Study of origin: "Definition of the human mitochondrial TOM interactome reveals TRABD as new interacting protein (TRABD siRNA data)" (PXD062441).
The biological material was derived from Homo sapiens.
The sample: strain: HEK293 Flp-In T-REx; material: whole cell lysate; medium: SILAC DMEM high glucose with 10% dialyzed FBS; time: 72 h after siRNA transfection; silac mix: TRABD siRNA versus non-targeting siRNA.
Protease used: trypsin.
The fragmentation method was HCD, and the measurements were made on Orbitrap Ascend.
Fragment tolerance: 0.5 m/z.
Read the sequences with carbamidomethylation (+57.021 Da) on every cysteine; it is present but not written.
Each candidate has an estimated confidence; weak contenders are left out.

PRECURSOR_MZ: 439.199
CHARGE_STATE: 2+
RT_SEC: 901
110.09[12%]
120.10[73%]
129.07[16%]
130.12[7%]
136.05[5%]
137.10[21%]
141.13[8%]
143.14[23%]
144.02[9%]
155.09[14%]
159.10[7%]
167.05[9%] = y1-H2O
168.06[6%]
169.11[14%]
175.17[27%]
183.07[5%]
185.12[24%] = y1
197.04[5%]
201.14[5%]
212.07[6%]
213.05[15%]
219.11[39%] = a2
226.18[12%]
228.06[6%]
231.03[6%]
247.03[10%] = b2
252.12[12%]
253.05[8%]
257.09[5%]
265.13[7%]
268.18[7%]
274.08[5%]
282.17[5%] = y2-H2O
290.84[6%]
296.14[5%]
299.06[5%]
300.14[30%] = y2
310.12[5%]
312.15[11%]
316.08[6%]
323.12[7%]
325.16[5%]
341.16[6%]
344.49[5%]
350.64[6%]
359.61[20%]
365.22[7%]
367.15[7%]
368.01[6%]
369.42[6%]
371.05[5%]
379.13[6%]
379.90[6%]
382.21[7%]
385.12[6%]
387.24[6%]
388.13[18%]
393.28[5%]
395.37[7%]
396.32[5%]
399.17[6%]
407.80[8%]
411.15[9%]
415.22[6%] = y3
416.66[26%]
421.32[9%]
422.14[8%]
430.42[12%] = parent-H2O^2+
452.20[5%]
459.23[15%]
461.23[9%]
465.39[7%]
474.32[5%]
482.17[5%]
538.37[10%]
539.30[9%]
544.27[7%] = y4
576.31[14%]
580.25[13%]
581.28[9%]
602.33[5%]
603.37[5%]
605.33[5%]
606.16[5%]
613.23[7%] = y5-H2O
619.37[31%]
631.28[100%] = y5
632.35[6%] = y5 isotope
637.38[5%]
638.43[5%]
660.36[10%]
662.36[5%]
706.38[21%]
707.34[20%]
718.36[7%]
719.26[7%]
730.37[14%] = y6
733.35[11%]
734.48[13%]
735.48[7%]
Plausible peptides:
- FVSEDDR(+10.01) - high, 99%
PTMs: a heavy SILAC label on R7 | Chemical formula: C30[13C]6H54N6[15N]4O15 | Calculated mass: 876.3853 Da | Intensity explained: 24% | Source protein: Heat shock 70 kDa protein 4 (HSPA4, P34932) | Protein's organism: Homo sapiens | Precursor neutral mass: 876.383 Da | Stretches of unproven order: none